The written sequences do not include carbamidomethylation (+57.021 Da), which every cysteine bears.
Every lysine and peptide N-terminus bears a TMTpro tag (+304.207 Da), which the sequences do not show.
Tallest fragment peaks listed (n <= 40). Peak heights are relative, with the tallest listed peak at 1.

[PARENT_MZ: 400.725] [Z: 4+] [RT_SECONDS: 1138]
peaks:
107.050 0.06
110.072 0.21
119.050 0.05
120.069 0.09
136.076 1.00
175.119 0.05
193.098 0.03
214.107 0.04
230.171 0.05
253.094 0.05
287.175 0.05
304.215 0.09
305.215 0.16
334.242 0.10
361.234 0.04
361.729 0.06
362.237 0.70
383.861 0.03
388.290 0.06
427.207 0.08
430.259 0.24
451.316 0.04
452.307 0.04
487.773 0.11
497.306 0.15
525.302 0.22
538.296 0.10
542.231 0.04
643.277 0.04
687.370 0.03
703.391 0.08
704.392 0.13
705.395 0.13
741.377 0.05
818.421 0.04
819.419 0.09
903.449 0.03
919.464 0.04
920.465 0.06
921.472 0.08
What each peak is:
304.215  y2^2 +RK
361.729  y3^2 +D
430.259  y4^2 +H
287.175  y4^3
487.773  y5^2 +D
538.296  y6^2 +T
362.237  b1 +G
525.302  b2 +Y
741.377  b4 +TD
383.861  b7^3 +HDR
334.242  a1
497.306  a2
253.094  internal DH
110.072  Imm-H
136.076  Imm-Y
305.215  intact tag
Peptide: GYTDHDRK
Estimated confidence: very strong
Next best: n/a
Modified residues: only the fixed ones
Theoretical neutral mass: 1598.8662 Da
Backbone bonds with an ion: 7 of 7
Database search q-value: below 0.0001

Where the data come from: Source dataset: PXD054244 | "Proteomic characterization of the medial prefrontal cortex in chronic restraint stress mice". The sample was sourced from Mus musculus. Sample conditions: material: medial prefrontal cortex. The protease used was trypsin. Which instrument? Orbitrap Fusion Lumos.